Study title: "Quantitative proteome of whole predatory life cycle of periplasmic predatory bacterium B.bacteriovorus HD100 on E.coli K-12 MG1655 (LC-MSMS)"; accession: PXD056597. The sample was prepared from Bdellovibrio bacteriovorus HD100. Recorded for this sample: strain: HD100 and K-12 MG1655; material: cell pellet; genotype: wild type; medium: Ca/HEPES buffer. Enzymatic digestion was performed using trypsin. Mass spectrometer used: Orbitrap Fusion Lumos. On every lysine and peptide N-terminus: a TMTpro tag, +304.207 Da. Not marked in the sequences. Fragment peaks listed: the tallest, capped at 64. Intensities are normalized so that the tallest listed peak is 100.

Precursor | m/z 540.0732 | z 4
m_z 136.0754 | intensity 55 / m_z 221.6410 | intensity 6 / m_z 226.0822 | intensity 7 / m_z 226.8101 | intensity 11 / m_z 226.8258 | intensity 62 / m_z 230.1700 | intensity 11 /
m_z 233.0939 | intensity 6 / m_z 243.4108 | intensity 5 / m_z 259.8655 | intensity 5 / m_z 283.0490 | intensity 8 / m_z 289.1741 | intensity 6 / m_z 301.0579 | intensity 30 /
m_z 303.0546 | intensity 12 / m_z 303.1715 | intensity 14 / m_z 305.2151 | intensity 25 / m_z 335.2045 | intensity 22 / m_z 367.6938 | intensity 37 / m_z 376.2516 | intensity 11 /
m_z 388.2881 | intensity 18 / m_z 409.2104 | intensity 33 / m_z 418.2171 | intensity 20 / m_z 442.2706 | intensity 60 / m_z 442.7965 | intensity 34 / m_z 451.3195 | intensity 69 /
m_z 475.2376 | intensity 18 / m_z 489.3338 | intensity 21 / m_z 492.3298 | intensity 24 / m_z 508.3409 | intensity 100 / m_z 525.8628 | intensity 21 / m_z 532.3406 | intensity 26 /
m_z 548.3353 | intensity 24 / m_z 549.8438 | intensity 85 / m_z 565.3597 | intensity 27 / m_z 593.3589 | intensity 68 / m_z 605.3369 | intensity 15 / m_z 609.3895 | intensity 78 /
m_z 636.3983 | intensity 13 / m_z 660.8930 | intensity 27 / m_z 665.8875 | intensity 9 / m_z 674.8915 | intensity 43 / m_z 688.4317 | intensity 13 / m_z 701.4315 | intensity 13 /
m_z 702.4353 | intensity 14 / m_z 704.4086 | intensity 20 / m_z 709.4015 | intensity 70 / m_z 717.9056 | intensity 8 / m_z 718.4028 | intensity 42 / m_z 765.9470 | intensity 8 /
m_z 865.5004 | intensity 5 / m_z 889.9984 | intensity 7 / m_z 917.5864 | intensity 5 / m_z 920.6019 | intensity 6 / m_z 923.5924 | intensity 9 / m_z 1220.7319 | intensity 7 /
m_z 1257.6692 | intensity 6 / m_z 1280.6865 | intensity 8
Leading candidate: FKVDSYSITGK (prob. 99%)
Chemical formula: C81[13C]21H164N16[15N]6O27
Theoretical neutral mass: 2156.2663 Da
Backbone bonds with an ion: 9 of 10
Taxon: Bdellovibrio bacteriovorus
Measured neutral mass: 2156.264 Da
Order not shown by the fragments: F1-K2
Matched peaks: 508.34 [y2+], 549.84 [b4++], 609.39 [y3+], 709.40 [b7-H2O++], 451.32 [y1+], 593.36 [b5++], 136.08 [Imm-Y], 674.89 [b6++], 718.40 [b7++], 442.80 [b2++], 305.22 [intact tag], 492.33 [b3++], 665.89 [b6-H2O++], 765.95 [b8-H2O++]